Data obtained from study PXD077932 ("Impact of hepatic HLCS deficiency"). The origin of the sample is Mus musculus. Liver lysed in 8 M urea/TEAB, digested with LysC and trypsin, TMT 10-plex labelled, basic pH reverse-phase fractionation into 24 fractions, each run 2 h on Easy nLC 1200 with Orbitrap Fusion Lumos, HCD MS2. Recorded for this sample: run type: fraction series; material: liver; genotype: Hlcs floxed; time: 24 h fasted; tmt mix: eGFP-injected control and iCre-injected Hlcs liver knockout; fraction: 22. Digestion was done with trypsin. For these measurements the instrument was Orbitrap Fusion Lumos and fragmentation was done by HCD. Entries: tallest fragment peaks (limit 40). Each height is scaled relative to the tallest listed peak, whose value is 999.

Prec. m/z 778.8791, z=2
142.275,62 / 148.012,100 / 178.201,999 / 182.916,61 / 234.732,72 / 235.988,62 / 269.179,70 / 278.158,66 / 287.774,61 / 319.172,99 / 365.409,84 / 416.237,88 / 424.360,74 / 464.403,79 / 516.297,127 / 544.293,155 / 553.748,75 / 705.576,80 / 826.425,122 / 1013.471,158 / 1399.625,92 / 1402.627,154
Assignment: [TMT6plex]-GEGAPGQPAEDSGR (0.90)
Error: +0.4 ppm
Share of listed intensity explained: 25%
Bonds covered: 4 of 13
Protein's organism: Mus musculus
Neutral mass: 1555.744 Da
Residues the ladder does not order: G1-E2, G3-A4, P5-Q7, P8-D11, S12-R14
Peak identities:
319.172  y3
1013.471  y10
416.237  b2
544.293  b4
826.425  b7
516.297  a4